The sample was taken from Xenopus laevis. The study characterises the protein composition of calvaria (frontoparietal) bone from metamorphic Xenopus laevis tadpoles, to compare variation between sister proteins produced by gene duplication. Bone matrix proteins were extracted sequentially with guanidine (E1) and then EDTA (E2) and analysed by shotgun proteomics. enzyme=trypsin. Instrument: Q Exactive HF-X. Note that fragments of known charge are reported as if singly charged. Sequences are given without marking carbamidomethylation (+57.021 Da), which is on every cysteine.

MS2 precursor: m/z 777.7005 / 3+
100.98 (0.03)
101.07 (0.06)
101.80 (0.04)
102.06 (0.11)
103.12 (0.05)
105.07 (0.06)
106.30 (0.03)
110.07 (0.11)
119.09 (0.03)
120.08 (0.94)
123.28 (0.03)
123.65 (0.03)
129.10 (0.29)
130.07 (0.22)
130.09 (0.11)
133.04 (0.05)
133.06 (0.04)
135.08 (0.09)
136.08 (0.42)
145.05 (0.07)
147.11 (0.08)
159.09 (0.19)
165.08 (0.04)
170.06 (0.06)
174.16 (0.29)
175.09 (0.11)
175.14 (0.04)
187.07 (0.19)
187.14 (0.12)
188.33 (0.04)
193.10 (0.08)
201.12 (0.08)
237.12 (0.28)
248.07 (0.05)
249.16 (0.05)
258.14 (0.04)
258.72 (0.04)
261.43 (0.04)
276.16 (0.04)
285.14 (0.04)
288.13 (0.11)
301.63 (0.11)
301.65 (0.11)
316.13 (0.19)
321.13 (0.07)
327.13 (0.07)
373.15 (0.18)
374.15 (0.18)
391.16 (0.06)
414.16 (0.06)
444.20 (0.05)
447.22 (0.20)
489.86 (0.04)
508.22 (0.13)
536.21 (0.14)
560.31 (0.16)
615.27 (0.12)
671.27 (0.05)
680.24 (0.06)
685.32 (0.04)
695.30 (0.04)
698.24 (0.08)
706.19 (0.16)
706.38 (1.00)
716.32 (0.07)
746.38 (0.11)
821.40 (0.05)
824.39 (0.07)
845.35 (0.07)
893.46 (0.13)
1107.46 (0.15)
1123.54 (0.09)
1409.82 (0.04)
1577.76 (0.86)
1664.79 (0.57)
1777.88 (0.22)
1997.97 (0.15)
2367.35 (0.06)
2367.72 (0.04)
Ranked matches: {"EGFGYLSPNDKTEFWLGNEK": 0.99}
PTMs: none | Formula: C107H151N25O34 | Calculated monoisotopic mass: 2330.0855 Da | Explained intensity: 54% | Bond coverage: 13 of 19 | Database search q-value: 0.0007 | Measured neutral mass: 2330.080 Da | Order taken from the database: E1-G2, P8-K11, T12-E13, G17-N18
Annotated peaks:
- a1, 102.06
- Imm-F, 120.08
- y1-H2O, 129.10
- y1-NH3, 130.09
- Imm-Y, 136.08
- y1, 147.11
- Imm-W, 159.09
- b2, 187.07
- LS internal, 201.12
- y2-H2O, 258.14
- y2, 276.16
- b3-H2O, 316.13
- PND internal, 327.13
- b4-H2O, 373.15
- b4, 391.16
- SPND internal, 414.16
- y4, 447.22
- b5-H2O, 536.21
- y5, 560.31
- PNDKTE internal, 685.32
- y6, 746.38
- y14-NH3++, 824.39
- y7, 893.46
- y9, 1123.54
- y13, 1577.76
- y14, 1664.79
- y15, 1777.88
- y17, 1997.97